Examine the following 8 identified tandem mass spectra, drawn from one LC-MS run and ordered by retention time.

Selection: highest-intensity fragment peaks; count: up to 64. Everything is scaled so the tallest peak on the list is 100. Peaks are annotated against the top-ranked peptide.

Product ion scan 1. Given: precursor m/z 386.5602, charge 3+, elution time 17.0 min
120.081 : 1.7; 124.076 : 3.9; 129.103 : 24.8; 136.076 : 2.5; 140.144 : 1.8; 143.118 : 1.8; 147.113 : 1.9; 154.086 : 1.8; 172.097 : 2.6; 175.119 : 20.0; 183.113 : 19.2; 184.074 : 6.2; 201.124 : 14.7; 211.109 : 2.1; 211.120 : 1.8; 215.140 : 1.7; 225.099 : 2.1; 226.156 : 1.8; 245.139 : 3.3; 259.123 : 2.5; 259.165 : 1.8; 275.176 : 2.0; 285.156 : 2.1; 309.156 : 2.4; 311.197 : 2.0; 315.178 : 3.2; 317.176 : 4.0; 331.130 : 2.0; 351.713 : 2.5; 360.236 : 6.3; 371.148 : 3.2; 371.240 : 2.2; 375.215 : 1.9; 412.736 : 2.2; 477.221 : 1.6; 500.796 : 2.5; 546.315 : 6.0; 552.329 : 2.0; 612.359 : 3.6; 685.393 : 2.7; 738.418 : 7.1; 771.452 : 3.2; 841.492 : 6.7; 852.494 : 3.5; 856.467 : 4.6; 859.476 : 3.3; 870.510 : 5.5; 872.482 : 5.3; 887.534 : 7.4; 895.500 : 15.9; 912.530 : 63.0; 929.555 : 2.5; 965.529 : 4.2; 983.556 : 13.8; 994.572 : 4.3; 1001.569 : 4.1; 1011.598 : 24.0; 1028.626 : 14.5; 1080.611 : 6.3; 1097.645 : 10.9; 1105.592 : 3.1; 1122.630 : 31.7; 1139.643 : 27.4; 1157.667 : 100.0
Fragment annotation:
y(1)	175.12
y(3)	360.24
y(4)	546.32
y(5) 2+	351.71
y(7)	929.56
y(8)	1028.63
b(5)	612.36
b(8)	983.56
y(5)-NH3	685.39
y(6)-NH3	841.49
y(7)-NH3	912.53
y(8)-NH3	1011.60
b(2)-H2O	211.11
a(2)	201.12
precursor	1157.67
Candidates, best first:
- EVARRWGKR | near certain

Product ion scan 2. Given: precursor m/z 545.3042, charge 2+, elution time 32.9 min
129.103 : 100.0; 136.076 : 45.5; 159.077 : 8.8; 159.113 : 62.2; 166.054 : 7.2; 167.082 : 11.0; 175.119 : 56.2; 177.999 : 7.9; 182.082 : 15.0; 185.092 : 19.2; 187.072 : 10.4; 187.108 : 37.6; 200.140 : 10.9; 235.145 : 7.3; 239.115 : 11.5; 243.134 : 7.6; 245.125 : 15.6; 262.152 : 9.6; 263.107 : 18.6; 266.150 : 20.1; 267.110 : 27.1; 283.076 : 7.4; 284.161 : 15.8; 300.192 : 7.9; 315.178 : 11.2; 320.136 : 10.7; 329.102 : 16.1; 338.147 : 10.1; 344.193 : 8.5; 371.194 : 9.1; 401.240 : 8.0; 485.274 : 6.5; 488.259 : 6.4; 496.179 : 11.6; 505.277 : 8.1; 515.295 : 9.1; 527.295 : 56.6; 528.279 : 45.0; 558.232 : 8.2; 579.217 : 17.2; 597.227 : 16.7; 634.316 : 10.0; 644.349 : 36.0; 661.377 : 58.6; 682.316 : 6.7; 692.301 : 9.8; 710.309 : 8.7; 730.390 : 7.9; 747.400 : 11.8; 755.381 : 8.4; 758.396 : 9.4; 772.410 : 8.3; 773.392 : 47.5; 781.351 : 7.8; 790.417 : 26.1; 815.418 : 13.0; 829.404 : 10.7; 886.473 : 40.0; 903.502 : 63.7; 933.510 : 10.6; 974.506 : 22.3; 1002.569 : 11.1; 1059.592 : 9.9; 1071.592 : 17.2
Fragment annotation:
y(1)	175.12
y(2)	262.15
y(6)	661.38
y(7)	790.42
y(8)	903.50
y(9)	1002.57
b(2)	187.11
b(3)	300.19
y(2)-NH3	245.13
y(4)-NH3	488.26
y(6)-NH3	644.35
y(7)-H2O	772.41
y(7)-NH3	773.39
y(8)-NH3	886.47
a(2)	159.11
Candidates, best first:
- SVIEGVSRSR | near certain

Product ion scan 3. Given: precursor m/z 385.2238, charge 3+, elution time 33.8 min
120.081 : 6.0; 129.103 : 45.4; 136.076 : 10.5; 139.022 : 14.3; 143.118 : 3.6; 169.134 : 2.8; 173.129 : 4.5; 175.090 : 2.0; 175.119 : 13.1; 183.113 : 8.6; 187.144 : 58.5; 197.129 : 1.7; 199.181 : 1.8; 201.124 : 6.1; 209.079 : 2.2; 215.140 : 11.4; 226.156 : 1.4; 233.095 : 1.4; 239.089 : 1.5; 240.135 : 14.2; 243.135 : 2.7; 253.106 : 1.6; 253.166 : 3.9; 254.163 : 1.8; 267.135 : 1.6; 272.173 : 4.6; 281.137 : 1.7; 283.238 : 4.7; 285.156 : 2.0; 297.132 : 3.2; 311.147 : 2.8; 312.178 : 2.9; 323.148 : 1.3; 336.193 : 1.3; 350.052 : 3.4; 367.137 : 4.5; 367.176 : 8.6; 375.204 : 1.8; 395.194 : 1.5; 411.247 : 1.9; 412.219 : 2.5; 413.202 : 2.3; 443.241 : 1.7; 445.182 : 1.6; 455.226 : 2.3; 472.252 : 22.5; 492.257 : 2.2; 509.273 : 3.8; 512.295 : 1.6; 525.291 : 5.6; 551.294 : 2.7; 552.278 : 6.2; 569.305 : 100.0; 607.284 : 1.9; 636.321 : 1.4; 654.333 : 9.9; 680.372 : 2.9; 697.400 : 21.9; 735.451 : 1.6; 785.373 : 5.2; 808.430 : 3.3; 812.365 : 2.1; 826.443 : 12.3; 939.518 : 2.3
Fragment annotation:
y(1)	175.12
y(4)	472.25
y(5)	569.31
y(5) 2+	285.16
y(6)	697.40
y(7)	826.44
b(2)	215.14
y(4)-NH3	455.23
y(5)-H2O	551.29
y(5)-NH3	552.28
y(6)-NH3	680.37
y(7)-H2O	808.43
b(2)-H2O	197.13
a(2)	187.14
int(KP)	226.16
int(IE)	243.14
int(PPAE)	395.19
Candidates, best first:
- TIIEKPPAER | near certain

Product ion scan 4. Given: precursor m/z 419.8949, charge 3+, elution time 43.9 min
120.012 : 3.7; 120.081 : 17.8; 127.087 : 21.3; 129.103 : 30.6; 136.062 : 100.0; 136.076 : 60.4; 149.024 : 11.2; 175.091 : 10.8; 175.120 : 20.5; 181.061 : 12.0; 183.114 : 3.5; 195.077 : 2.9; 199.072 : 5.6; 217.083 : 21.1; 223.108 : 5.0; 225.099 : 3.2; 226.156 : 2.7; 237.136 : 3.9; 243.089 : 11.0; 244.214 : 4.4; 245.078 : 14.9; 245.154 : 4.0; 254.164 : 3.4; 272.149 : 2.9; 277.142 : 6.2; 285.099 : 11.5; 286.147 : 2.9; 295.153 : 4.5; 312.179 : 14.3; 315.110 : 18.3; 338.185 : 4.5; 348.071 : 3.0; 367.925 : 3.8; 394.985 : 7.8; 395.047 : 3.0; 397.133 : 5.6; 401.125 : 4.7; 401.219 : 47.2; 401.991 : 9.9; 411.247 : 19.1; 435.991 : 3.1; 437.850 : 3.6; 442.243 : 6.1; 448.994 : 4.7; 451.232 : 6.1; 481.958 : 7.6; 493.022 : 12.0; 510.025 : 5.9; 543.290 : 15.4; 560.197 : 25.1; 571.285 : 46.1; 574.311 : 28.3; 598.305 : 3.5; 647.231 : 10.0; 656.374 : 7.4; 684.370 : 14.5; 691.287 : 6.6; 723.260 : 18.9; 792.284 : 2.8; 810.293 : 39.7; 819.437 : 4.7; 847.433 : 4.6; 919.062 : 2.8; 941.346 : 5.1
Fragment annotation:
y(1)	175.12
y(2)	312.18
y(3)	411.25
y(4)	574.31
b(2)	254.16
b(4)	442.24
b(5)	571.29
b(5) 2+	286.15
b(6)	684.37
b(7)	847.43
y(2)-NH3	295.15
b(2)-NH3	237.14
b(3)-NH3	338.19
b(5)-H2O 2+	277.14
a(5)	543.29
a(6)	656.37
a(7)	819.44
Imm-Y	136.08
Candidates, best first:
- PRTSEIYVHR | near certain

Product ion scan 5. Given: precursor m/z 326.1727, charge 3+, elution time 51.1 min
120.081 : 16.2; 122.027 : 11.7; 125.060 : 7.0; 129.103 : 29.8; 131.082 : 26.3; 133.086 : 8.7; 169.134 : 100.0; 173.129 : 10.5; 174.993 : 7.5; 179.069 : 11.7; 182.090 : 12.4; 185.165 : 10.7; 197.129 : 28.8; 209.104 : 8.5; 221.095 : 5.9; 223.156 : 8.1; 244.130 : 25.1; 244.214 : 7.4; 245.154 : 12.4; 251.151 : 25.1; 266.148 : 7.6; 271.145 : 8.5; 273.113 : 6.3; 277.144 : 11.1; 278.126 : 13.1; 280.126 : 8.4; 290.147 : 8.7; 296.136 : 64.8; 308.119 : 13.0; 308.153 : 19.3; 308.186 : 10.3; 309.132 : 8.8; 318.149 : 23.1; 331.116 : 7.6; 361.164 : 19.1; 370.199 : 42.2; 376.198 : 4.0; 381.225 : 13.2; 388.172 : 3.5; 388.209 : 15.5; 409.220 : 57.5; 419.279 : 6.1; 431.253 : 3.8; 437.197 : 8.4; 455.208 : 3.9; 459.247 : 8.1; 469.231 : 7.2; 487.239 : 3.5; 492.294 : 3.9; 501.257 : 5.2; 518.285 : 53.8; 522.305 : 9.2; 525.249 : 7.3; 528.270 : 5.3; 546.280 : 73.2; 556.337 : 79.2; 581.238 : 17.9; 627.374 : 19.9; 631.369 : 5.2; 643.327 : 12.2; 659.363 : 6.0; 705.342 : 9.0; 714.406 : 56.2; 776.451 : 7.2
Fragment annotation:
y(1)	122.03
y(2)	221.10
y(3)	318.15
y(4)	455.21
b(4)	409.22
b(5)	522.31
b(6)	659.36
y(4)-H2O	437.20
a(2)	173.13
a(4)	381.23
a(6)	631.37
Candidates, best first:
- ISAHIHPVC | very likely

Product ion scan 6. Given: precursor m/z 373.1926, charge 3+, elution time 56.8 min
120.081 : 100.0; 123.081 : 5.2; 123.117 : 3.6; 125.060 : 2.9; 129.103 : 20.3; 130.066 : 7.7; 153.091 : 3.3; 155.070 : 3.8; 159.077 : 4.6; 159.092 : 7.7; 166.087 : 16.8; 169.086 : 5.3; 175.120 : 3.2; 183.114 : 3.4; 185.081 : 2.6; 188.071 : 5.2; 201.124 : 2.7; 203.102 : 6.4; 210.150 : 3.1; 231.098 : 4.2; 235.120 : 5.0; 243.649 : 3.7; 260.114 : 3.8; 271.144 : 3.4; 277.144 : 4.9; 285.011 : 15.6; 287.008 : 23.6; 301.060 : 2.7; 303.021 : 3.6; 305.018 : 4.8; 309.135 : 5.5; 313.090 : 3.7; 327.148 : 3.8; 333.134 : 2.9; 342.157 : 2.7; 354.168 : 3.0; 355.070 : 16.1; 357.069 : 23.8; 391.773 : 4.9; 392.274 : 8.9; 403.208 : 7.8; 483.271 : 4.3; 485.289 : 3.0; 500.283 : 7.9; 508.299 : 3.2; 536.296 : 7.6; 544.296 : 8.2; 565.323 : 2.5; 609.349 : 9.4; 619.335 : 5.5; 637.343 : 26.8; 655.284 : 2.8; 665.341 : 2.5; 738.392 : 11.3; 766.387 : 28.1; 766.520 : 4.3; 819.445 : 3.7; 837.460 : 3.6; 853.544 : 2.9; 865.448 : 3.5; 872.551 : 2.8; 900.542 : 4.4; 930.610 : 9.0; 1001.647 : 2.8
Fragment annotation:
y(1)	166.09
b(2)	231.10
b(4)	500.28
b(5)	637.34
b(6)	766.39
b(7)	865.45
b(5)-H2O	619.34
a(2)	203.10
a(5)	609.35
a(6)	738.39
a(7)	837.46
int(EIRH)	536.30
Imm-F	120.08
Candidates, best first:
- TEIRHEVSF | near certain

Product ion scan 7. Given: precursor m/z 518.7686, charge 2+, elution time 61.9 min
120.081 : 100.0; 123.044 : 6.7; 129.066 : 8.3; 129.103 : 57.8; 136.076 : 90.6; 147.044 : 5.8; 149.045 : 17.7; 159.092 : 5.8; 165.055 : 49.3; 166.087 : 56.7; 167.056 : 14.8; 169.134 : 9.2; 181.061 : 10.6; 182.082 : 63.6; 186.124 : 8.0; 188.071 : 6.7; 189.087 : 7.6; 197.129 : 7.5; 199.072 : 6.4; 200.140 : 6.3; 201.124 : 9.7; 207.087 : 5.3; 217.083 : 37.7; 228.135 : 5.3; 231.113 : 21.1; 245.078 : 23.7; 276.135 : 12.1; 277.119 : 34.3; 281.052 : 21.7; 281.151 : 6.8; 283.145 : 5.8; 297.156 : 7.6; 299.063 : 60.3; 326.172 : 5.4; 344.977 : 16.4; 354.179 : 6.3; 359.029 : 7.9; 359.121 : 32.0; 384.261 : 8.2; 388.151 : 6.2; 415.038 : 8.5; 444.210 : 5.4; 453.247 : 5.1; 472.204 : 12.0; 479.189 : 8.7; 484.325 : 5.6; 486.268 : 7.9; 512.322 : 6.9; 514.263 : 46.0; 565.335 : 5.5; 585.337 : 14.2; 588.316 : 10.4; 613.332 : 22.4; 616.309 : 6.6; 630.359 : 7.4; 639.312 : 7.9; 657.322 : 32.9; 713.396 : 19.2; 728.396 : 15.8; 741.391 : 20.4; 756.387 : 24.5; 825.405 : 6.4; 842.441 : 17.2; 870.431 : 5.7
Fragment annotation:
y(1)	182.08
y(2)	281.15
y(5)	565.34
b(2)	245.08
b(3)	359.12
b(4)	472.20
b(6)	657.32
b(7)	756.39
b(6)-H2O	639.31
a(2)	217.08
a(4)	444.21
a(7)	728.40
int(KGVV)	384.26
Imm-Y	136.08
Candidates, best first:
- DENLKGVVY | near certain

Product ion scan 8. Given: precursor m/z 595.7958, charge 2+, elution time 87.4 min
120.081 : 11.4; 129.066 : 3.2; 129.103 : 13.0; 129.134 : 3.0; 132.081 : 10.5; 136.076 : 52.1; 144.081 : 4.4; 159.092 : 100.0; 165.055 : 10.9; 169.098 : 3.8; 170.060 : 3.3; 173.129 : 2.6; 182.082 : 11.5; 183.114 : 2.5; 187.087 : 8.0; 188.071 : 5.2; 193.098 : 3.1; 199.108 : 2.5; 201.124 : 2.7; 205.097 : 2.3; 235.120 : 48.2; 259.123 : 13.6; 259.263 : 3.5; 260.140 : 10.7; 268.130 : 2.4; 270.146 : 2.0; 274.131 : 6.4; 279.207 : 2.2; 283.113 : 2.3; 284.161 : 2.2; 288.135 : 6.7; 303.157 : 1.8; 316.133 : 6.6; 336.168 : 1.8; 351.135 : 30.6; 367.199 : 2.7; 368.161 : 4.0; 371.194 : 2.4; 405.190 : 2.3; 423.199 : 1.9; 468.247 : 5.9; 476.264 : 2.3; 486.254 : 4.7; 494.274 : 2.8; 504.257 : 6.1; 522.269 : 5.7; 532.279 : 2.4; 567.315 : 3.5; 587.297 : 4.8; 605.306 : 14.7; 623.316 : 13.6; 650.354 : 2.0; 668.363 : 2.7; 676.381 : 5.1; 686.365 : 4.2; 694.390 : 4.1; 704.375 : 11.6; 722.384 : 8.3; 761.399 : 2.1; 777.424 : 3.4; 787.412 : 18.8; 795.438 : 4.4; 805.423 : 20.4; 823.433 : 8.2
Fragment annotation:
y(1)	182.08
y(2)	368.16
b(2)	235.12
b(3)	336.17
b(4)	423.20
b(5)	522.27
b(6)	623.32
b(7)	722.38
b(8)	823.43
b(4)-H2O	405.19
b(5)-H2O	504.26
b(6)-H2O	605.31
b(6)-H2O 2+	303.16
b(7)-H2O	704.38
b(8)-H2O	805.42
a(5)	494.27
a(7)	694.39
a(8)	795.44
int(VT-CO)	173.13
int(VT-H2O)	183.11
int(PT)	199.11
int(VT)	201.12
int(TW-CO)	260.14
int(TW)	288.14
int(PTSVT)	486.25
Imm-Y	136.08
Imm-W	159.09
Candidates, best first:
- HPTSVTVTWY | near certain

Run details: Sample organism: Homo sapiens. Sample details: material: lung tumor tissue; clinical group: non-small cell lung carcinoma; extract: MHC class I immunoprecipitation (W6/32), eluted peptides. Note that the peptides were measured with no protease digestion. Instrument | orbitrap.